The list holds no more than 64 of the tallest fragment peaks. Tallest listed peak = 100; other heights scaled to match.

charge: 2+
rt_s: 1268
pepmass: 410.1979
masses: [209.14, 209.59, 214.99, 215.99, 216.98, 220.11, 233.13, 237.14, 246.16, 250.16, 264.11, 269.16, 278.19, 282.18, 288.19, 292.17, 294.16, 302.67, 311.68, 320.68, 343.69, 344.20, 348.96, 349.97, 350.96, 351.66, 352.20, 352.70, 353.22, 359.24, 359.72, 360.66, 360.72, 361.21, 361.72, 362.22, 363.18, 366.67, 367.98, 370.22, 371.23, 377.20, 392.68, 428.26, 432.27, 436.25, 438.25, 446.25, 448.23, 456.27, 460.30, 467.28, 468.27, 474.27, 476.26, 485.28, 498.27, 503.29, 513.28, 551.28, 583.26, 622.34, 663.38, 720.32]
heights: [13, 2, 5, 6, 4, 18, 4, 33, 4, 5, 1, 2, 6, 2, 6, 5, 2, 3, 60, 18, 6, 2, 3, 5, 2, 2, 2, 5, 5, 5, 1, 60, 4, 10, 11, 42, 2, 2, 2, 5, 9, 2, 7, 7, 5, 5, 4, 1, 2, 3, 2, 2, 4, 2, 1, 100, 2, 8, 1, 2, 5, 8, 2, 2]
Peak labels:
y5-H3PO4: 485.28
y6-H3PO4²⁺: 311.68
y6²⁺: 360.66
b2: 237.14
a2: 209.14
prec-H3PO4²⁺: 361.21
y6-H3PO4: 622.34
y4-H3PO4: 428.26
y3: 359.24
y5: 583.26
y2: 246.16
b4-H3PO4: 363.18
y6: 720.32
b3: 294.16
y6-H2O²⁺: 351.66
b5-H3PO4: 476.26
Sequences that fit:
1) VHGS[+79.9663]LAR | very high
Precursor error: +1.5 ppm
Matched intensity: 56%
From protein: Ubiquitin-like FUBI-ribosomal protein eS30 fusion protein (FAU, P62861)
Residues whose order the peaks leave open: A6-R7

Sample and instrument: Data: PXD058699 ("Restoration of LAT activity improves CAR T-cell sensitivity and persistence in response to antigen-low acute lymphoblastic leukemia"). In terms of species, the sample is from Homo sapiens. The sample: strain: Jurkat (CD22BBz CAR clone) co-incubated with NALM6; material: cells; time: 15 min co-incubation; extract: phosphopeptides (TiO2 and Fe-NTA enrichment); fraction: high pH fraction 11. Proteins were digested with trypsin. The instrument in this experiment was Q Exactive HF-X; ions were fragmented by HCD.